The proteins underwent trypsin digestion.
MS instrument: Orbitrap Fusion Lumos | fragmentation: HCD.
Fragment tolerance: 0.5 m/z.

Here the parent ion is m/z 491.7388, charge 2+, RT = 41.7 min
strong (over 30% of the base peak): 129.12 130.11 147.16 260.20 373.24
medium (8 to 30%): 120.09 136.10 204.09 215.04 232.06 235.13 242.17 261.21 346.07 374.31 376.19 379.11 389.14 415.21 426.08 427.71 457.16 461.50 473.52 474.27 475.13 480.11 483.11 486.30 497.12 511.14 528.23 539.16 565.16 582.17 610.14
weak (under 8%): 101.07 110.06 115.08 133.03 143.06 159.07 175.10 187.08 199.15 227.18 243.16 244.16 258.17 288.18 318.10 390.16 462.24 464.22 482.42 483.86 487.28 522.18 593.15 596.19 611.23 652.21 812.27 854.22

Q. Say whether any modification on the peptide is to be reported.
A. Yes, carbamidomethylation on C2 and trioxidation on C4.

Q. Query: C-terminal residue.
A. K (lysine).

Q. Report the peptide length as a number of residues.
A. The peptide has 8 residues.

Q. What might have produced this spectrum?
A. AC[Carbamidomethyl]NC[Trioxidation]LLLK, probable

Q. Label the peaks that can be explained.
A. 129.12 y1-H2O | 130.11 y1-NH3 | 147.16 y1 | 204.09 a2 | 232.06 b2 | 242.17 y2-H2O | 260.20 y2 | 318.10 a3 | 346.07 b3 | 373.24 y3 | 374.31 y3+i | 376.19 y6^2 | 480.11 b4-NH3 | 486.30 y4 | 487.28 y4+i | 497.12 b4 | 582.17 a5 | 593.15 b5-NH3 | 610.14 b5 | 611.23 b5+i

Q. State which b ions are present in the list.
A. b2, b3, b4 and b5.

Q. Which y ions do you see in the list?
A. y1, y2, y3, y4 and y6.